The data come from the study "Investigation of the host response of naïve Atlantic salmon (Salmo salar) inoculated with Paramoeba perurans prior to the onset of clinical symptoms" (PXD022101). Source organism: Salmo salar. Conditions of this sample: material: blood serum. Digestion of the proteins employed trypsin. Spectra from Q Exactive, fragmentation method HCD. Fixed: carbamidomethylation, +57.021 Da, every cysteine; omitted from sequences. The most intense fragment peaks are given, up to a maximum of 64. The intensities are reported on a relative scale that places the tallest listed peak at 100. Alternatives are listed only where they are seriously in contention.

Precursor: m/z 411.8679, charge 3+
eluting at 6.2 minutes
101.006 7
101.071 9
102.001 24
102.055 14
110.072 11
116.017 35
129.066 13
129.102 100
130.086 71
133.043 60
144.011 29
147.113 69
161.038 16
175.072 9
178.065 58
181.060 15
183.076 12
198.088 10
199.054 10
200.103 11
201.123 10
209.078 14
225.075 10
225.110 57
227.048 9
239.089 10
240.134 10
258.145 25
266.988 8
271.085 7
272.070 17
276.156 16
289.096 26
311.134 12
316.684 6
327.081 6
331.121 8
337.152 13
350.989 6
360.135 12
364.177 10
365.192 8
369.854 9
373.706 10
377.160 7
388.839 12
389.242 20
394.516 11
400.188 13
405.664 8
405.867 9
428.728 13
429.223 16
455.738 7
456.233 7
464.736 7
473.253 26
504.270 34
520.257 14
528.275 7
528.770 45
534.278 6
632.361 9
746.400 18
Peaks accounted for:
101.071 Imm-Q
102.055 Imm-E
129.102 y1-H2O
130.086 y1-NH3
133.043 a1
147.113 y1
200.103 QA internal
258.145 y2-H2O
271.085 b2-H2O
272.070 b2-NH3
276.156 y2
289.096 b2
316.684 y5²⁺
360.135 b3
365.192 y6-NH3²⁺
373.706 y6²⁺
389.242 y3
405.867 precursor-H2O³⁺
428.728 y7-H2O²⁺
429.223 y7-NH3²⁺
464.736 y8-NH3²⁺
473.253 y8²⁺
504.270 y4
528.275 y9-H2O²⁺
528.770 y9-NH3²⁺
632.361 y5
746.400 y6
Leading candidate: CQAQNKDLEK (99%)
Mods: only the fixed ones
Monoisotopic mass: 1232.5819 Da
Precursor error: -0.1 ppm
Explained intensity: 56%
Bond coverage: 8 of 9
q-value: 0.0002
Residues whose order the peaks leave open: C1-Q2